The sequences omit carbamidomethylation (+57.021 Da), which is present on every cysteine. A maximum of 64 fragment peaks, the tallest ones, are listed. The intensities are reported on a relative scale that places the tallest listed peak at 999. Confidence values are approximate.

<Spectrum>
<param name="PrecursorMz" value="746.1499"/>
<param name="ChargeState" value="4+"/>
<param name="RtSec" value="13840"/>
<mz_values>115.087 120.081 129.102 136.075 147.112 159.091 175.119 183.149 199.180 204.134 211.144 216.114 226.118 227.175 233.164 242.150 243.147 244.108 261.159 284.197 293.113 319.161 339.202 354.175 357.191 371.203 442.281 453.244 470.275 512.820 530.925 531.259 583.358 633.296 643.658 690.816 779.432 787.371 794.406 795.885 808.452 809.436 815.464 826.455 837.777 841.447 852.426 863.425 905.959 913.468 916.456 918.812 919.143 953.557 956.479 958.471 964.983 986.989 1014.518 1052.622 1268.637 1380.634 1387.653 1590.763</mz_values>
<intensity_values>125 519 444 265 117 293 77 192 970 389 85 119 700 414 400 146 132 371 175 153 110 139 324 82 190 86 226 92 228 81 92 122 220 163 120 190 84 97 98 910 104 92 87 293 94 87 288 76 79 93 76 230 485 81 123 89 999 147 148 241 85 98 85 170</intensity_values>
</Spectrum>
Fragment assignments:
m/z 120.081: F immonium
m/z 129.102: y1-H2O
m/z 147.112: y1
m/z 159.091: W immonium
m/z 183.149: LP-CO internal
m/z 199.180: a2
m/z 204.134: y2
m/z 211.144: LP internal
m/z 216.114: GW-CO internal
m/z 226.118: PQ internal
m/z 227.175: b2
m/z 242.150: IQ internal
m/z 243.147: NK internal
m/z 244.108: GW internal
m/z 284.197: b3
m/z 319.161: y3
m/z 339.202: PQL internal
m/z 357.191: LGW internal
m/z 371.203: QNK internal
m/z 442.281: a4
m/z 470.275: b4
m/z 530.925: y13+++
m/z 531.259: y13+++ M+1
m/z 583.358: b5
m/z 633.296: y5
m/z 643.658: y16+++
m/z 690.816: y11++
m/z 787.371: y13-NH3++
m/z 795.885: y13++
m/z 837.777: y21+++
m/z 852.426: y14++
m/z 916.456: y15++
m/z 918.812: y23+++
m/z 919.143: y23+++ M+1
m/z 953.557: b8
m/z 964.983: y16++
m/z 1014.518: y17++
m/z 1052.622: b9
m/z 1380.634: y11
m/z 1590.763: y13
Match: LLGWIQNKVPQLPITNFNRDWQDGK at M+1 (fairly high)
Calculated monoisotopic mass: 2979.5719 Da; Matched intensity: 79%; Organism: Homo sapiens; Observed mass: 2980.570 Da (M+1 peak); Residues the ladder does not order: Q6-K8, P13-I14, T15-D20, W21-Q22

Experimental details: Source species: Homo sapiens. For digestion, trypsin was used. How were the ions fragmented? By HCD.